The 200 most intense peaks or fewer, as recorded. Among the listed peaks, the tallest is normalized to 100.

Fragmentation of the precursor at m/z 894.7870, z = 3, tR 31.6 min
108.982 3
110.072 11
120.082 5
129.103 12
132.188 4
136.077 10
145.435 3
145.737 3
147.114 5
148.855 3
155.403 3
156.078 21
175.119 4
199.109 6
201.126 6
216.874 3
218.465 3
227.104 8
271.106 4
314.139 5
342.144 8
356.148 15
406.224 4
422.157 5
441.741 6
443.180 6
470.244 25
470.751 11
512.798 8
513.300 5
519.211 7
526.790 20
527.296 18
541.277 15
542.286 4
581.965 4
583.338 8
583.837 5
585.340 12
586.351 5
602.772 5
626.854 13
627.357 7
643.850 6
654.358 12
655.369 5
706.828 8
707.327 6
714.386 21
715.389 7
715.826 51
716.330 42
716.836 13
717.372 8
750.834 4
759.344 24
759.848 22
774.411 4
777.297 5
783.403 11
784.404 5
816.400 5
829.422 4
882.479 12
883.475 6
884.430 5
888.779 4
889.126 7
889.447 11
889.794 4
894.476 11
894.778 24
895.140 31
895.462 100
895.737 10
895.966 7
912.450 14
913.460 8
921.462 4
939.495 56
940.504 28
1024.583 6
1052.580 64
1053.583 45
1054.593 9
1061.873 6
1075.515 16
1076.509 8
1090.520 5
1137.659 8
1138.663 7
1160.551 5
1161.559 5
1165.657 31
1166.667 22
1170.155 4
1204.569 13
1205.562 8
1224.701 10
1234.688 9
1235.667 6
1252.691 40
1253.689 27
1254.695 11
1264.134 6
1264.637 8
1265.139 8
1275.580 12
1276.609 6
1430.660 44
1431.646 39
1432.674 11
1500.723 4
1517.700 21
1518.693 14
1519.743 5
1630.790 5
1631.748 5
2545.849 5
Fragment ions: 110.072 -> imm(H); 120.082 -> b2-NH3++; 136.077 -> imm(Y); 156.078 -> y1; 201.126 -> internal LS; 227.104 -> y4-NH3++; 271.106 -> y2; 314.139 -> internal SPE; 342.144 -> y3; 356.148 -> internal PEE; 406.224 -> b7++; 422.157 -> internal EEY; 441.741 -> b8++; 443.180 -> internal TDEP; 470.244 -> y4; 519.211 -> internal PEEY; 526.790 -> b10++; 527.296 -> b10++ isotope; 541.277 -> y5; 542.286 -> y5 isotope; 583.338 -> b11++; 583.837 -> b11++ isotope; 585.340 -> b5; 602.772 -> y10++; 626.854 -> b12++; 627.357 -> b12++ isotope; 654.358 -> y6; 706.828 -> y12-H2O++; 707.327 -> y12-H2O++ isotope; 714.386 -> b6; 715.389 -> b6 isotope; 715.826 -> y12++; 716.330 -> y12++ isotope; 716.836 -> y12++ 2nd isotope; 750.834 -> y13-NH3++; 759.344 -> y13++; 759.848 -> y13++ isotope; 777.297 -> internal PEEYEE; 783.403 -> y7; 784.404 -> y7 isotope; 882.479 -> b8; 883.475 -> b8 isotope; 888.779 -> precursor-H2O+++; 889.126 -> precursor-NH3+++; 912.450 -> y8; 913.460 -> y8 isotope; 939.495 -> b9; 940.504 -> b9 isotope; 1024.583 -> a10; 1052.580 -> b10; 1053.583 -> b10 isotope; 1054.593 -> b10 2nd isotope; 1075.515 -> y9; 1076.509 -> y9 isotope; 1165.657 -> b11; 1166.667 -> b11 isotope; 1204.569 -> y10; 1205.562 -> y10 isotope; 1224.701 -> a12; 1234.688 -> b12-H2O; 1235.667 -> b12-NH3; 1252.691 -> b12; 1253.689 -> b12 isotope; 1254.695 -> b12 2nd isotope; 1264.134 -> b23++; 1264.637 -> b23++ isotope; 1265.139 -> b23++ 2nd isotope; 1430.660 -> y12; 1517.700 -> y13; 1518.693 -> y13 isotope; 1630.790 -> y14
Top hit: VRLTDEPAGLLSPEEYEELAKADH, 99%
Mods: none
Molecular formula: C117H184N30O42
Calculated monoisotopic mass: 2681.3184 Da
Precursor error: +7.7 ppm
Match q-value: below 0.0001

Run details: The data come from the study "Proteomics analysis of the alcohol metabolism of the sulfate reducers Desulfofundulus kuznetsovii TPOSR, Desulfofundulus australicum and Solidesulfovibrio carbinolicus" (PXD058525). Sample details: material: cells; genotype: wild type; treatment: electron donor: ethanol; dose: 20 mM; medium: sulfate basal medium with cobalt and vitamin B12; time: mid-exponential phase. Digest: trypsin. How were the spectra acquired? On Orbitrap Exploris 480, using HCD.